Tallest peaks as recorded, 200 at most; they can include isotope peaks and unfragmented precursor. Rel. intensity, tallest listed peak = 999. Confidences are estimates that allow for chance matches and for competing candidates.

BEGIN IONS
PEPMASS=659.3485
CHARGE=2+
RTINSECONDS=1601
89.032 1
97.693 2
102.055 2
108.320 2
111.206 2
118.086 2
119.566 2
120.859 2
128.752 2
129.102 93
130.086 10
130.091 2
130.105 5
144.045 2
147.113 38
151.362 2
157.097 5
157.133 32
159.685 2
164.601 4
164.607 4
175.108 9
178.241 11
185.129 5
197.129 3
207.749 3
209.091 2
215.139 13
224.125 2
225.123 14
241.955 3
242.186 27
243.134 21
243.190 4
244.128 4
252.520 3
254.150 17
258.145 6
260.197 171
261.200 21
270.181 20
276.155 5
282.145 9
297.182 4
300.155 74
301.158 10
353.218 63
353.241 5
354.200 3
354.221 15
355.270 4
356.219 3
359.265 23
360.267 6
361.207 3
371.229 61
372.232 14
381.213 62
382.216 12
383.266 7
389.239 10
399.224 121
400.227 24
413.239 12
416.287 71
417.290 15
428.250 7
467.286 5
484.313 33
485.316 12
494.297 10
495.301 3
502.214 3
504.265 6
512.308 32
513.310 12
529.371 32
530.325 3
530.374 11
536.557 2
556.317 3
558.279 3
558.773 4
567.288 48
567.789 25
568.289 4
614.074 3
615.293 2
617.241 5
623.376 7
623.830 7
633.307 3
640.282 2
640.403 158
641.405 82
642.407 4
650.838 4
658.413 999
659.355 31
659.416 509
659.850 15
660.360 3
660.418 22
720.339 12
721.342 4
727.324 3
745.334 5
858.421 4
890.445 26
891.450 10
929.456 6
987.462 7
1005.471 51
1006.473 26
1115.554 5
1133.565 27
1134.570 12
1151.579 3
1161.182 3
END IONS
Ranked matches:
- AIKDGLSEDLEK	99%
Mods: none
Molecular formula: C56H96N14O22
Bond coverage: 10 of 11
Taxon: Prevotella intermedia
Neutral mass: 1316.682 Da
Annotated peaks: 102.055 [imm E] | 129.102 [y1-H2O] | 130.086 [y1-NH3] | 130.105 [y1-H2O iso1] | 147.113 [y1] | 157.133 [a2] | 185.129 [b2] | 258.145 [y2-H2O] | 276.155 [y2] | 371.229 [y3-H2O] | 372.232 [y3-H2O iso1] | 389.239 [y3] | 428.250 [b4] | 504.265 [y4] | 558.279 [y10-H2O²⁺] | 558.773 [y10-NH3²⁺] | 567.288 [y10²⁺] | 567.789 [y10²⁺ iso1] | 568.289 [y10²⁺ iso2] | 615.293 [y5-H2O] | 623.830 [y11²⁺] | 633.307 [y5] | 650.838 [p-NH3²⁺] | 720.339 [y6] | 721.342 [y6 iso1] | 890.445 [y8] | 891.450 [y8 iso1] | 929.456 [b9] | 987.462 [y9-H2O] | 1005.471 [y9] | 1006.473 [y9 iso1] | 1115.554 [y10-H2O] | 1133.565 [y10] | 1134.570 [y10 iso1]

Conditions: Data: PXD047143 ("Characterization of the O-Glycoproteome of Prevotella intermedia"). In terms of species, the sample is from Prevotella intermedia ATCC 25611 = DSM 20706. The sample: strain: ATCC 25611. The digesting enzyme was trypsin. Instrument = Orbitrap Fusion Lumos; fragmentation = HCD.